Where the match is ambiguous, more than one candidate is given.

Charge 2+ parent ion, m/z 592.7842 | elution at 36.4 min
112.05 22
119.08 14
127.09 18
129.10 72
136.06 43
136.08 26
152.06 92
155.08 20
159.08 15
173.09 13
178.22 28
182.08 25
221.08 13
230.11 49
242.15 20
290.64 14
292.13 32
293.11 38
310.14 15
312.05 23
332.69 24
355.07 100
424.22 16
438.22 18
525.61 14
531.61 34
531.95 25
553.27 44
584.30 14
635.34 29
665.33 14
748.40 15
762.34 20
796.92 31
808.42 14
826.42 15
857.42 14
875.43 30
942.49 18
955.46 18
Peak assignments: y1 182.08, y2 310.14, y6 808.42, y7 955.46, b2 230.11, b6 762.34, b7 875.43, b7^2 438.22, y2-18 292.13, y2-17 293.11, b7-18 857.42, imm(Y) 136.08
Sequence: TQM(+15.99)KQELQY
Confidence: 0.99
Modified residues: oxidation on M3
Theoretical neutral mass: 1183.5543 Da
Error: -0.4 ppm
Backbone bonds with an ion: 5 of 8
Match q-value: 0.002
Protein: Protein WWC3 (WWC3, Q9ULE0)
Residues: 232-240
Neutral mass: 1183.554 Da
Order not fixed by the main ion series: T1-Q2, K4-E6

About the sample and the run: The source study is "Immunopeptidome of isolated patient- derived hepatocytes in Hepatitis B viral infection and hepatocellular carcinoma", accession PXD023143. The sample is from Homo sapiens. The sample: extract: HLA-I bound peptides (immunoprecipitation). Which protease was used? None; the peptides were measured undigested. Instrument: Orbitrap Fusion Lumos; fragmentation: HCD.